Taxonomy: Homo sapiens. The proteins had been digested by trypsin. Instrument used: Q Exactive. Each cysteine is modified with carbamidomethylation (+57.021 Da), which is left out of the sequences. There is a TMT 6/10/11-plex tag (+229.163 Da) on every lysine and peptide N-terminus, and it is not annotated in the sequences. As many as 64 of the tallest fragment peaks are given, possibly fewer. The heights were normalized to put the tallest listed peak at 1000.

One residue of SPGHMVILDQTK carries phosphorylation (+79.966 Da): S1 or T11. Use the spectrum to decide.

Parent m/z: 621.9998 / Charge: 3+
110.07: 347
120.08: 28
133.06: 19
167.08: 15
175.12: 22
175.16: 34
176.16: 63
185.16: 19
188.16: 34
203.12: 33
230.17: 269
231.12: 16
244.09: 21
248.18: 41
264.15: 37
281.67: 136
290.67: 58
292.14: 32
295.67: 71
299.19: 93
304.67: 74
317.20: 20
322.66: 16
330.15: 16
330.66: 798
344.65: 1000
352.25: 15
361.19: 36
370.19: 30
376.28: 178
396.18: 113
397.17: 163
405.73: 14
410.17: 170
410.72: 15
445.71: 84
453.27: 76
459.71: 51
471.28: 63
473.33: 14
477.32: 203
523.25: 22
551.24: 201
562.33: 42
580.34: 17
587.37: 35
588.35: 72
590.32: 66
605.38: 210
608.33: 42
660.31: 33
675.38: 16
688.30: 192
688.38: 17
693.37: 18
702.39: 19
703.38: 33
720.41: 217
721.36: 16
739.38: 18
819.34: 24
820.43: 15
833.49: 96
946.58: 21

There is a fit between b4^2 at 344.65, y3 at 605.38 and y4 at 720.41 and S1, and none between b4^2 at 344.65, y3 at 605.38 and y4 at 720.41 and T11. Assigned site S1: S[Phospho]PGHMVILDQTK.

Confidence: 0.99
Peak annotations:
* 376.28 = y1
* 477.32 = y2
* 605.38 = y3
* 720.41 = y4
* 833.49 = y5
* 946.58 = y6
* 397.17 = b1
* 551.24 = b3
* 688.30 = b4
* 344.65 = b4^2
* 819.34 = b5
* 410.17 = b5^2
* 459.71 = b6^2
* 587.37 = y3-H2O
* 588.35 = y3-NH3
* 702.39 = y4-H2O
* 703.38 = y4-NH3
* 453.27 = b3-H3PO4
* 590.32 = b4-H3PO4
* 295.67 = b4-H3PO4^2
* 721.36 = b5-H3PO4
* 361.19 = b5-H3PO4^2
* 820.43 = b6-H3PO4
* 410.72 = b6-H3PO4^2
* 523.25 = a3
* 660.31 = a4
* 203.12 = internal MV-CO
* 231.12 = internal MV
* 244.09 = internal DQ
* 292.14 = internal PGH
* 110.07 = immonium H
* 230.17 = whole tag